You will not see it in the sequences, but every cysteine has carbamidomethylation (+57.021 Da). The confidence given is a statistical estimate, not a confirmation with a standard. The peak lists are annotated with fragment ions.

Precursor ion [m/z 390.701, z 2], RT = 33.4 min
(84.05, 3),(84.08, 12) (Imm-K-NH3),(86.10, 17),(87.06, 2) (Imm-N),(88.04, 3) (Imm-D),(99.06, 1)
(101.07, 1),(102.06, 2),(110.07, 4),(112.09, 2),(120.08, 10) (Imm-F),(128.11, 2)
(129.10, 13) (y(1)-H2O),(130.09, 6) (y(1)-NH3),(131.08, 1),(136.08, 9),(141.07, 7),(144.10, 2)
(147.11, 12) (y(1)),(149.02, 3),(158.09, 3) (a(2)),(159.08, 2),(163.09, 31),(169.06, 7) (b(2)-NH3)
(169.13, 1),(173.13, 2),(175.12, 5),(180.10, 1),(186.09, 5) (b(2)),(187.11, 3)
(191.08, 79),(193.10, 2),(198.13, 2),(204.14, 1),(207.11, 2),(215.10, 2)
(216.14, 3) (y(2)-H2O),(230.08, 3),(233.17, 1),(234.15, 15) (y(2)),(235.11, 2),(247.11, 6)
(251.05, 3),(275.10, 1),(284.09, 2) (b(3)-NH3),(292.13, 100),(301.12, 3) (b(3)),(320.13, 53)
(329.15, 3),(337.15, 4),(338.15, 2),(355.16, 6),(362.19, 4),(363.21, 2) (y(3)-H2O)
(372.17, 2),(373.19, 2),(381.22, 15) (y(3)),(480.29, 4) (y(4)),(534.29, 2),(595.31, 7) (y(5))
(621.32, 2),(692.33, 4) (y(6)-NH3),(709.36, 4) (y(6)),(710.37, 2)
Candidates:
1. ANDVFSK (high, 99%)
Modified residues: none
Elemental formula: C34H53N9O12
Intensity explained: 25%
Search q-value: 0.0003
Observed mass: 779.387 Da
Order taken from the database: none

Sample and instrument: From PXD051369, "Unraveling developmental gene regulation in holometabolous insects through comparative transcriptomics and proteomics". Source species: Bombyx mori. Sample conditions: material: whole animal; time: egg, freshly laid (white); stage: egg. The proteins were cleaved with trypsin. MS2 spectra: HCD, acquired on Orbitrap Exploris 480.